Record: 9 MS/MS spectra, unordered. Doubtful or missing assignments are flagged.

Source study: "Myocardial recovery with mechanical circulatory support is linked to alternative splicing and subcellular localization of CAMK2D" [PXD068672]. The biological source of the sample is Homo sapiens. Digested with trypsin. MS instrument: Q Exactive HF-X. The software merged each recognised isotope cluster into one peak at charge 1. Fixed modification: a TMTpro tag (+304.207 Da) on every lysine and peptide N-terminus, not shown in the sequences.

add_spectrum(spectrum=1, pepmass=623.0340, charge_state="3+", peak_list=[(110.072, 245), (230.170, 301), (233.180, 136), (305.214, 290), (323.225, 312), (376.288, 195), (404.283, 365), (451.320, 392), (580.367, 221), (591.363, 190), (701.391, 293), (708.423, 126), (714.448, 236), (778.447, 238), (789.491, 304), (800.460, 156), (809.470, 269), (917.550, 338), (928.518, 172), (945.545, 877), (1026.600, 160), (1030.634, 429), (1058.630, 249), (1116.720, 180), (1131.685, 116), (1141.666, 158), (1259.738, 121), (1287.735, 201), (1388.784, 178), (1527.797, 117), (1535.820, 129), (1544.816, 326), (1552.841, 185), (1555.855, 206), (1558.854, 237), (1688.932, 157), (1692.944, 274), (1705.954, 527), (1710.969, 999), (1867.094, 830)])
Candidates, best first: {"REQVQITQEK": "99%"}
Mods: only the fixed ones
Formula: C68[13C]14H141N19[15N]4O25
Calculated mass: 1866.0820 Da
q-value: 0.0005
Protein: Titin (TTN, Q8WZ42)
Neutral mass: 1866.080 Da
Fragment annotation:
451.320,y1+
580.367,y2+
708.423,y3+
809.470,y4+
945.545,b5+
1058.630,b6+
1287.735,b8+
1259.738,y8-H2O+
1388.784,y9-H2O+
701.391,b3-NH3+
800.460,b4-NH3+
928.518,b5-NH3+
1141.666,b7-H2O+
917.550,a5+
1030.634,a6+
1867.094,precursor+
305.214,cleaved tag

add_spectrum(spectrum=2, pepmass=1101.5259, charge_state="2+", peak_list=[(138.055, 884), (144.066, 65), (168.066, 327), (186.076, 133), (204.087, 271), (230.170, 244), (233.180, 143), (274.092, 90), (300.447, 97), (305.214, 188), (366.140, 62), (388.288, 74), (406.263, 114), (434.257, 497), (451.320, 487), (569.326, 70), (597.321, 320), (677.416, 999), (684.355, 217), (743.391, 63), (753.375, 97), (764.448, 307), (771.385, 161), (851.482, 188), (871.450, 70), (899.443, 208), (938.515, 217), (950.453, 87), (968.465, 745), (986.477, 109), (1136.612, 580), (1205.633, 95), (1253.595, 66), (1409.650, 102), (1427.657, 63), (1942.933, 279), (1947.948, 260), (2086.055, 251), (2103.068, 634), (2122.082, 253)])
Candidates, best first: {"EYSSQS(ph)PTSSSPEK": "98%"}
Mods: phosphorylation on S6
Formula: C78[13C]14H147N18[15N]4O37P
Calculated mass: 2201.0386 Da
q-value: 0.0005
Protein: Ankyrin-3 (ANK3, Q12955)
Neutral mass: 2201.037 Da
Fragment annotation:
451.320,y1+
677.416,y3+
764.448,y4+
851.482,y5+
938.515,y6+
1136.612,y8+
434.257,b1+
597.321,b2+
684.355,b3+
771.385,b4+
899.443,b5+
1205.633,y9-H3PO4+
753.375,b4-H2O+
968.465,b6-H3PO4+
1253.595,b9-H3PO4+
1427.657,b11-H3PO4+
406.263,a1+
569.326,a2+
743.391,a4+
871.450,a5+
305.214,cleaved tag

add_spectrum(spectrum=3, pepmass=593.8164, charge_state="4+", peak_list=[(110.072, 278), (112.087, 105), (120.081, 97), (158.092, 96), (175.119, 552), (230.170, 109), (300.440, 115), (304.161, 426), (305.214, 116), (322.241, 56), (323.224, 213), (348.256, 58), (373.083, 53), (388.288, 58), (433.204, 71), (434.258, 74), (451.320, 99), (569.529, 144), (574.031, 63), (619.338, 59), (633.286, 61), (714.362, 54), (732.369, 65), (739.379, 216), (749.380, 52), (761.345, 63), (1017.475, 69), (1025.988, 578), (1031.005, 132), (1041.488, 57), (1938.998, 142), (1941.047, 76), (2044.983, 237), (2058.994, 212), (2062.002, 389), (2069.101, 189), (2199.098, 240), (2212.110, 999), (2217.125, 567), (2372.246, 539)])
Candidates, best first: {"EAGGAFGKREQAEEER": "90%"}
Mods: only the fixed ones
Formula: C88[13C]14H164N26[15N]4O34
Calculated mass: 2371.2377 Da
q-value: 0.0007
Protein: ATPase inhibitor, mitochondrial (ATP5IF1, Q9UII2)
Neutral mass: 2371.236 Da
Fragment annotation:
175.119,y1+
304.161,y2+
433.204,y3+
633.286,y5+
761.345,y6+
1938.998,y15+
434.258,b1+
619.338,b4+
2069.101,b14+
158.092,y1-NH3+
2372.246,precursor+
112.087,immonium R-NH3
120.081,immonium F
305.214,cleaved tag

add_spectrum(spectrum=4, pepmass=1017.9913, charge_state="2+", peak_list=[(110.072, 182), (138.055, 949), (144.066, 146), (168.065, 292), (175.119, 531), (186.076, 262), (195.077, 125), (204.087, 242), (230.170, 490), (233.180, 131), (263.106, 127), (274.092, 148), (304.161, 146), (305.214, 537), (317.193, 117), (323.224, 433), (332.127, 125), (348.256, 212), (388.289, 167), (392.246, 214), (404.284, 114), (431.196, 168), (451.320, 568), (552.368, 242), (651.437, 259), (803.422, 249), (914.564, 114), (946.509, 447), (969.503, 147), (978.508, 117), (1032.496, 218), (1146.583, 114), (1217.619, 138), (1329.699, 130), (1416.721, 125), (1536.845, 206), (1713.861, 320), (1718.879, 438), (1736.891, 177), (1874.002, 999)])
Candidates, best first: {"SM(ox)S(ph)LALGAVTEEEAAR": "65%", "S(ph)M(ox)SLALGAVTEEEAAR": "20%"}
Too few site-determining ions to place the modification firmly.
Protein: Ankyrin repeat domain-containing protein 63 (ANKRD63, C9JTQ0)
Neutral mass: 2033.968 Da
Fragment annotation (first sequence):
175.119,y1+
317.193,y3+
1032.496,y10+
1329.699,y13+
392.246,b1+
305.214,cleaved tag

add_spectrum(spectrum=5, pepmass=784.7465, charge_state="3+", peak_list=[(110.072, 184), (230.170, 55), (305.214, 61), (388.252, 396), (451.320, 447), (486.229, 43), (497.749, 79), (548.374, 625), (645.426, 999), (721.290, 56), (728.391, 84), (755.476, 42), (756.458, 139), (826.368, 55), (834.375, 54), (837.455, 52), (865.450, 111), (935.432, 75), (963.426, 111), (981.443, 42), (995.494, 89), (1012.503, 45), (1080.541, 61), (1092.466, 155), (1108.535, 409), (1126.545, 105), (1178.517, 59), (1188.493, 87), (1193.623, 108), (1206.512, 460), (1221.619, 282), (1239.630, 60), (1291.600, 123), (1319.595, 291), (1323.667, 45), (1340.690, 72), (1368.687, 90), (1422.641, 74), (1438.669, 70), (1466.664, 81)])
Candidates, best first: {"T(ph)PENHENLFLQPPK": "99%"}
Mods: phosphorylation on T1
Formula: C91[13C]14H165N22[15N]4O32P
Calculated mass: 2351.2172 Da
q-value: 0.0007
Protein: Lysine-specific demethylase 3B (KDM3B, Q7LBC6)
Neutral mass: 2351.218 Da
Fragment annotation:
451.320,y1+
548.374,y2+
645.426,y3+
486.229,b1+
826.368,b4+
963.426,b5+
1092.466,b6+
1206.512,b7+
1319.595,b8+
1466.664,b9+
755.476,y4-H2O+
756.458,y4-NH3+
728.391,b4-H3PO4+
865.450,b5-H3PO4+
497.749,b6-H3PO4++
1108.535,b7-H3PO4+
1188.493,b7-H2O+
1221.619,b8-H3PO4+
1368.687,b9-H3PO4+
935.432,a5+
1178.517,a7+
1291.600,a8+
1438.669,a9+
721.290,int PENHEN
110.072,immonium H
305.214,cleaved tag

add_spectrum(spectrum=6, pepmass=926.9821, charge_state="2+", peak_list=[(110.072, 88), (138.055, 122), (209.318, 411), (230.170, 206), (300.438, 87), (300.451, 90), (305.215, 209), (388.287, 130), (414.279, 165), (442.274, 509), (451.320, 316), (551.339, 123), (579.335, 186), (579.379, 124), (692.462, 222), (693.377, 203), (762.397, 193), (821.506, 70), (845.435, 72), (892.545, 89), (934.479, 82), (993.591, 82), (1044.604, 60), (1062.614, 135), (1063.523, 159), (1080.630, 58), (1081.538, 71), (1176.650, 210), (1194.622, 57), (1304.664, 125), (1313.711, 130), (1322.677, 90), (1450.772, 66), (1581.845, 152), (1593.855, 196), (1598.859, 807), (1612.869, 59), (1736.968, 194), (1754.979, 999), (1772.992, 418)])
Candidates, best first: {"HHNS(ph)TAELQK": "98%"}
Mods: phosphorylation on S4
Formula: C64[13C]14H128N19[15N]4O26P
Calculated mass: 1851.9490 Da
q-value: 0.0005
Protein: Multidrug resistance-associated protein 1 (ABCC1, P33527)
Neutral mass: 1851.950 Da
Fragment annotation:
451.320,y1+
579.379,y2+
692.462,y3+
821.506,y4+
892.545,y5+
993.591,y6+
442.274,b1+
579.335,b2+
693.377,b3+
1062.614,y7-H3PO4+
1176.650,y8-H3PO4+
1313.711,y9-H3PO4+
762.397,b4-H3PO4+
934.479,b6-H3PO4+
1063.523,b7-H3PO4+
1304.664,b9-H3PO4+
414.279,a1+
551.339,a2+
110.072,immonium H
305.215,cleaved tag

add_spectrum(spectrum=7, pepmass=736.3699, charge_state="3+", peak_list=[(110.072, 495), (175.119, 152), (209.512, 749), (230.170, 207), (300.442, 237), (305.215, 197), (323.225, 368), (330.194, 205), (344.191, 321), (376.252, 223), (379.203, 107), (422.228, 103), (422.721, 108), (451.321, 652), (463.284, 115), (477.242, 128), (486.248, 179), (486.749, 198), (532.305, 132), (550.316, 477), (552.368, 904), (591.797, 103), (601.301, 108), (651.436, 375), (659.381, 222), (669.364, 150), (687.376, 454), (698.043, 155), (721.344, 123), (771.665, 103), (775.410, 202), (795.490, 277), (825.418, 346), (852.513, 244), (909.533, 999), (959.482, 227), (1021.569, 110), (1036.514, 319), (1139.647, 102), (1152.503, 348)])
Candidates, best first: {"ASSHSS(ph)QTQGGGSVTK": "65%", "ASSHS(ph)SQTQGGGSVTK": "35%"}
Too few site-determining ions to place the modification firmly.
Protein: Prelamin-A/C (LMNA, P02545)
Neutral mass: 2206.088 Da
Fragment annotation (first sequence):
451.321,y1+
552.368,y2+
651.436,y3+
795.490,y5+
852.513,y6+
909.533,y7+
376.252,b1+
463.284,b2+
550.316,b3+
687.376,b4+
344.191,b4++
532.305,b3-H2O+
669.364,b4-H2O+
486.248,b7-H3PO4++
1152.503,b8-H2O+
659.381,a4+
110.072,immonium H
305.215,cleaved tag
486.749,b7-H3PO4++ 13C

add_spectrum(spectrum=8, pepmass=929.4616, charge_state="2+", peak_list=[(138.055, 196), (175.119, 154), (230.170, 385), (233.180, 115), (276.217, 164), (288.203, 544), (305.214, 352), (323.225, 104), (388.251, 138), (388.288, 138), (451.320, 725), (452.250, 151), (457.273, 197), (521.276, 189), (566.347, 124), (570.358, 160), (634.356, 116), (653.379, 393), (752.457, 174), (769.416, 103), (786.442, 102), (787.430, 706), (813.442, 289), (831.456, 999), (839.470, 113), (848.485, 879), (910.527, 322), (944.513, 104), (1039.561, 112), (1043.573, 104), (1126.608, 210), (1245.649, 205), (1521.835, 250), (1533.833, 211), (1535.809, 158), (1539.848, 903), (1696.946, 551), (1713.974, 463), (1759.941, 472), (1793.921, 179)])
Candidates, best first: {"M(ox)S(ph)ISEGTVSDK": "98%"}
Mods: oxidation on M1 and phosphorylation on S2
Formula: C62[13C]14H131N14[15N]4O30PS
Calculated mass: 1856.9088 Da
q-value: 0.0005
Protein: Microtubule-associated protein 1B (MAP1B, P46821)
Neutral mass: 1856.909 Da
Fragment annotation:
451.320,y1+
566.347,y2+
653.379,y3+
1039.561,y7+
452.250,b1+
521.276,b2-H3PO4+
634.356,b3-H3PO4+
305.214,cleaved tag

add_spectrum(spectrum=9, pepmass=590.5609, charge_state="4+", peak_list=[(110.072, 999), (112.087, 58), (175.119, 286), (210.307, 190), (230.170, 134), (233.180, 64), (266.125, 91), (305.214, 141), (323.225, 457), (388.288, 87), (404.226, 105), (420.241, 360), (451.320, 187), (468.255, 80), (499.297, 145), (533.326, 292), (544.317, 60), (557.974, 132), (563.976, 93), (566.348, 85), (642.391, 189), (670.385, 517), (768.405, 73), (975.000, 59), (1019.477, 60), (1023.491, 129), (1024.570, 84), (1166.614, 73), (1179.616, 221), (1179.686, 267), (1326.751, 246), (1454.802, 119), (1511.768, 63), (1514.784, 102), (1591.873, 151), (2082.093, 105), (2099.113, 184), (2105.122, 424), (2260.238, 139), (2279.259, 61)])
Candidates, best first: {"DLHHQGS(ph)KSDDK": "95%"}
Mods: phosphorylation on S7
Formula: C79[13C]21H163N22[15N]6O34P
Calculated mass: 2358.2151 Da
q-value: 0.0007
Protein: Microtubule-actin cross-linking factor 1, isoforms 1/2/3/4/5 (MACF1, Q9UPN3)
Neutral mass: 2358.214 Da
Fragment annotation:
451.320,y1+
566.348,y2+
768.405,y4+
420.241,b1+
533.326,b2+
670.385,b3+
404.226,b4++
468.255,b5++
1326.751,y7-H3PO4+
1454.802,y8-H3PO4+
1591.873,y9-H3PO4+
642.391,a3+
266.125,int HQ
110.072,immonium H
305.214,cleaved tag